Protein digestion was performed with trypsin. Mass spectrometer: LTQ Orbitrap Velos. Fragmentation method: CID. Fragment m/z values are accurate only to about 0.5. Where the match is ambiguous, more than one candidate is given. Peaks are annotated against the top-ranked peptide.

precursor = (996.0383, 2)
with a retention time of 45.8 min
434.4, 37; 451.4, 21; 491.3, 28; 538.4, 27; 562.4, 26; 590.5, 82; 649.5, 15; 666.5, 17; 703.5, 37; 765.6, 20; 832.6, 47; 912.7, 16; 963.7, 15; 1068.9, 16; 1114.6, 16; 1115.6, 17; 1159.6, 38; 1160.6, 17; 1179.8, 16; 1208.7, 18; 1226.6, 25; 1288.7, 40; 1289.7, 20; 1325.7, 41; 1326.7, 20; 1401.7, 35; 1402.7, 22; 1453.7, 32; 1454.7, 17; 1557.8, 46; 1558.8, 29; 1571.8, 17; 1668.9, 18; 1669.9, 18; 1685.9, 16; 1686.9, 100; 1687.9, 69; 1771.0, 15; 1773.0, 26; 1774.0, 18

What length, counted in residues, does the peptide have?
Residues: 12.

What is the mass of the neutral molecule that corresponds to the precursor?
Mass (neutral) 1990.062 Da, computed as (m/z − 1.00728) × 2.

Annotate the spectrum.
ion	m/z
y1 +K[iTRAQ8plex]	451.4
y2 +S	538.4
y3 +Q	666.5
y4 +V	765.6
y5 +F	912.7
y7 +C[Carbamidomethyl]S	1159.6
y8 +E	1288.7
y9 +I	1401.7
y11 +GV	1557.8
b1 +[iTRAQ8plex]-E	434.4
b2 +G	491.3
b3 +V	590.5
b4 +I	703.5
b5 +E	832.6
b8 +C[Carbamidomethyl]SF	1226.6
b9 +V	1325.7
b10 +Q	1453.7
y3-NH3	649.5
b8-H2O	1208.7
a3	562.4
y7 iso1	1160.6
y8 iso1	1289.7
b9 iso1	1326.7
y9 iso1	1402.7
b10 iso1	1454.7
y11 iso1	1558.8

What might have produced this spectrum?
[iTRAQ8plex]-EGVIEC[Carbamidomethyl]SFVQSK[iTRAQ8plex] - 99%

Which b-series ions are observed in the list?
b1, b2, b3, b4, b5, b8, b9 and b10.

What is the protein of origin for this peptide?
Malate dehydrogenase, mitochondrial (Mdh2, P04636, Rattus norvegicus), residues 270 to 281; the same sequence is also encoded elsewhere (other genes: 1).